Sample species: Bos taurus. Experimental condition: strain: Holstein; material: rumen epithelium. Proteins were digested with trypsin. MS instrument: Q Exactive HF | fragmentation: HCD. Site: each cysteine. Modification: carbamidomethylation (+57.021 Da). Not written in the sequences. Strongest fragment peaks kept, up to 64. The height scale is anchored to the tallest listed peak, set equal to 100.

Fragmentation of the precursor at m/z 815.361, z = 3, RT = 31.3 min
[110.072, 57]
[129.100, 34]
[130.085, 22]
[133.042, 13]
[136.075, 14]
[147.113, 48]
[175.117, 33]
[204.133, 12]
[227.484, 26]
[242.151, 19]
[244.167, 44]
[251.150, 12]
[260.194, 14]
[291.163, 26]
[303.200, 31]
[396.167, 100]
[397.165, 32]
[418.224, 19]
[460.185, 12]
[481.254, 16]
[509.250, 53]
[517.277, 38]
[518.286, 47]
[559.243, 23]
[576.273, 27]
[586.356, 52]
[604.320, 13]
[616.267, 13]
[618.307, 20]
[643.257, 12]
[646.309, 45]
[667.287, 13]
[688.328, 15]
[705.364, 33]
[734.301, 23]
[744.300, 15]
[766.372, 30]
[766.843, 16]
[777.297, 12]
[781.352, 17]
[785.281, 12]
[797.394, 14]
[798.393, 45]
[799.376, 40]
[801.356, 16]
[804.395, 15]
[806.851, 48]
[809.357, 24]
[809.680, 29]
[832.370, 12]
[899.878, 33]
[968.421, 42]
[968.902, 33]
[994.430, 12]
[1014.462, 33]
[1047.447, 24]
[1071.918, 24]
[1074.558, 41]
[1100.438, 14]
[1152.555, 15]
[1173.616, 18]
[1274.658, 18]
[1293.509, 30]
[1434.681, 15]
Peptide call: [Gln->pyro-Glu]-QFHLHWGSSDDHGSEHSVDGVK, probability 0.90
PTMs: cyclisation to pyroglutamate on the N-terminus
Formula: C106H146N32O36
Backbone bonds with an ion: 11 of 21
Protein: Carbonic anhydrase 3 (CA3, Q3SZX4)
Protein's organism: Bos taurus
Order taken from the database: Q1-H3, G7-D11, S14-H16, S17-V18, G20-V21
Peak assignments:
* 147.113 = y1
* 303.200 = y3
* 418.224 = y4
* 604.320 = y6
* 1014.462 = y10
* 576.273 = y11^2
* 806.851 = y16^2
* 899.878 = y17^2
* 968.421 = y18^2
* 396.167 = b3
* 509.250 = b4
* 646.309 = b5
* 832.370 = b6
* 1293.509 = b11
* 744.300 = b13^2
* 129.100 = y1-H2O
* 130.085 = y1-NH3
* 481.254 = a4
* 618.307 = a5
* 804.395 = a6
* 809.357 = p-H2O^3
* 809.680 = p-NH3^3
* 110.072 = imm(H)